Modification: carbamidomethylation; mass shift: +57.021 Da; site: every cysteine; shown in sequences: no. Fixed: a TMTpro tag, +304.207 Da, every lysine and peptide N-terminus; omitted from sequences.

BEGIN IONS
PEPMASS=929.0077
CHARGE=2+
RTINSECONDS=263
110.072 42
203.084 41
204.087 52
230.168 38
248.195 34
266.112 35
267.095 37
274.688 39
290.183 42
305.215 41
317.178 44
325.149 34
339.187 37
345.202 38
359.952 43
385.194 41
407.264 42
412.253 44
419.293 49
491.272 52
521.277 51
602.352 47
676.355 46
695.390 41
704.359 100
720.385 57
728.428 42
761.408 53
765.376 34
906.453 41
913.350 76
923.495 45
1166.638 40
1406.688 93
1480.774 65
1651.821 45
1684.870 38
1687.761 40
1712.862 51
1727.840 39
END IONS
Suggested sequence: ADQTVLTEDEK (0.90)
Mods: only the fixed ones
Monoisotopic mass: 1856.0024 Da
Error: -0.8 ppm
Matched intensity: 15%
Cleavages seen: 4 of 10
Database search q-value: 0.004
Neutral mass: 1856.001 Da
Peak labels:
695.390	y3
491.272	b2
720.385	b4
1406.688	b10
305.215	intact tag

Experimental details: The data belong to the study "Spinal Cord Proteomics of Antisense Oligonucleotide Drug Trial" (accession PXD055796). Sample source (organism): Homo sapiens. Sample conditions: run type: fraction series; material: spinal cord tissue; extract: high-pH reversed-phase peptide fraction; fraction: 43. Digest: trypsin. The mass spectrometer used was Orbitrap Astral, with HCD as the fragmentation method.